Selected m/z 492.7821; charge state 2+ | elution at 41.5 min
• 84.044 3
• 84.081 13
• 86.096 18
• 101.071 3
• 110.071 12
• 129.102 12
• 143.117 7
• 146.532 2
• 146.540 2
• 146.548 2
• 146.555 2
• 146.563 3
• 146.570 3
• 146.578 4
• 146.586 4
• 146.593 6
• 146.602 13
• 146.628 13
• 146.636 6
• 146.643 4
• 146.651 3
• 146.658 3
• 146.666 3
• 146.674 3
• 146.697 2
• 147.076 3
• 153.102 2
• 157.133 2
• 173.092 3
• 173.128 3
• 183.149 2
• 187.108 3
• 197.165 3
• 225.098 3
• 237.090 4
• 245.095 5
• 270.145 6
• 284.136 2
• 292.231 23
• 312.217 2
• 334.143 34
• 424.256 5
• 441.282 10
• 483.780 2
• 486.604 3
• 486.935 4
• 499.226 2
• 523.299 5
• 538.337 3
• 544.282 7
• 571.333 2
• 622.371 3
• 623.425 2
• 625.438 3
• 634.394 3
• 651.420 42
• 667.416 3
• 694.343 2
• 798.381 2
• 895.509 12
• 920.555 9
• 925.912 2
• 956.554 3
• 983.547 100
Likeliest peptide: KLAQPLPM(+15.99)A 99%
Chemical formula: C44H77N11O12S | Error: +2.3 ppm | Cleavages seen: 5 of 8 | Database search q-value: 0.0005 | Order not shown by the fragments: K1-Q4
Peak assignments: b6 = 651.420, y3 = 334.143, L/I immonium = 86.096, K-NH3 immonium = 84.081, b8 = 895.509, b4 = 441.282, y5 = 544.282, y3-CH4SO = 270.145, b4-NH3 = 424.256, y2 = 237.090, Q-NH3 immonium = 84.044, b5 = 538.337, b6-NH3 = 634.394, y2-CH4SO = 173.092, Q immonium = 101.071, a6 = 623.425, precursor-H2O++ = 483.780

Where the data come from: organism=Homo sapiens. Protease treatment was omitted before the peptides were measured. Measured on Orbitrap Fusion.